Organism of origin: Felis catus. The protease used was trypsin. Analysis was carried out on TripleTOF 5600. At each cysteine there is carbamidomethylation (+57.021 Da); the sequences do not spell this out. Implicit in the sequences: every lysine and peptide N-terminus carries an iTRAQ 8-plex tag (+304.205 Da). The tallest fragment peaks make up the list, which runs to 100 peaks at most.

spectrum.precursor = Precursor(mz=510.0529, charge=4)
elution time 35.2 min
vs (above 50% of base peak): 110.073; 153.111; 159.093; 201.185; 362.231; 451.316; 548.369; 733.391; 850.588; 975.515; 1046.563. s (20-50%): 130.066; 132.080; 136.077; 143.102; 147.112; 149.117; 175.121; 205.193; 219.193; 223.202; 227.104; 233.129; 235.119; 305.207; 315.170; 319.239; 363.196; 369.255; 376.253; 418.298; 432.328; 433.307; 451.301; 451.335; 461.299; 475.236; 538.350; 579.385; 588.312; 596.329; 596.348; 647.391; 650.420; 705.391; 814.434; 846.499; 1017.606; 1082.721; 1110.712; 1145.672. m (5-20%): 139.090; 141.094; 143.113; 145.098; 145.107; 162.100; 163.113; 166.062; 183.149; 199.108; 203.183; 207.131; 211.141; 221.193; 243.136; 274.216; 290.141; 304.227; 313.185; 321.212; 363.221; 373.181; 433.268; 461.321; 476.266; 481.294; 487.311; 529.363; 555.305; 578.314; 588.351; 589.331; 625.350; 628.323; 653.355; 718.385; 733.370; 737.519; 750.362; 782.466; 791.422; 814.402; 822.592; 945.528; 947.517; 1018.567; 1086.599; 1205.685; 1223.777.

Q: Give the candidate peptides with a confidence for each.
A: KLPYLPELGWGR
ID confidence: 95%
Alternatives: none

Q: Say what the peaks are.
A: 136.077 (imm. Y) | 159.093 (imm. W) | 175.121 (y1) | 369.255 (b1^2) | 475.236 (y4) | 588.312 (y5) | 737.519 (b1) | 814.434 (y7) | 822.592 (a2) | 850.588 (b2) | 1110.712 (b4) | 1223.777 (b5)

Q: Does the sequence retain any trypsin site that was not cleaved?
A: 1 altogether: after K1.